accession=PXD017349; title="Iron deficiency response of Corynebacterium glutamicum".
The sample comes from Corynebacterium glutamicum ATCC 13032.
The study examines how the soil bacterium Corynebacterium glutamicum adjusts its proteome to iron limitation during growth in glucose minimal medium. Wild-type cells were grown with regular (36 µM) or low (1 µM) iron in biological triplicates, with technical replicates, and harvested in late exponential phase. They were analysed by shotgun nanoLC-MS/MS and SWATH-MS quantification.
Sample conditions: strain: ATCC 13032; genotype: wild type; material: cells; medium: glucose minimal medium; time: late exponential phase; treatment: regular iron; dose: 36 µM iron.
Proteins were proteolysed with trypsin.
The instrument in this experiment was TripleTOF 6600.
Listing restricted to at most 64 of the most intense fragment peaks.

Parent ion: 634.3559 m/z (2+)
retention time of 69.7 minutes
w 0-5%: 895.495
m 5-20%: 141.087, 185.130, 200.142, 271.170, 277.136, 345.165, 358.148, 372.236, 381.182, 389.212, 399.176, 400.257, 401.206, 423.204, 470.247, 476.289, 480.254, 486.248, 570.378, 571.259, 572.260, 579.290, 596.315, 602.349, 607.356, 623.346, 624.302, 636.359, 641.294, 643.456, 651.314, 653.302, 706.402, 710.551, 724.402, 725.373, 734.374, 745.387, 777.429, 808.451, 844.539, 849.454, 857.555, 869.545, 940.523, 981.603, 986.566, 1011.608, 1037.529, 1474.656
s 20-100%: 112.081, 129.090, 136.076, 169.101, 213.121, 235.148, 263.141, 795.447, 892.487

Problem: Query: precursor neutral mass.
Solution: Multiplying (m/z − 1.00728) by 2 gives a neutral mass of 1266.697 Da.

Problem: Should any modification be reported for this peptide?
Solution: None.

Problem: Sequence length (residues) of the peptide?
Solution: 11 residues.

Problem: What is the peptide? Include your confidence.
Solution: VYIPATFSTLR, probability 99%

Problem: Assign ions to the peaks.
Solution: immonium Y 136.076, a2 235.148, b2 263.141, y7-18(2+) 389.212, y4 476.289, y5 623.346, y6-18 706.402, y6 724.402, y7-18 777.429, y7 795.447, y8 892.487

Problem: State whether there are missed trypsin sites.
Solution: Zero.

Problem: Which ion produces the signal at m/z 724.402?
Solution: At m/z 724.402 the ion is y6, which denotes the last 6 residues (TFSTLR), charge 1+.

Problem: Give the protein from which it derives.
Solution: Uncharacterized protein (Cgl0762, Q8NSB4), residues 3 to 13.

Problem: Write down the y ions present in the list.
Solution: y4, y5, y6, y7 and y8.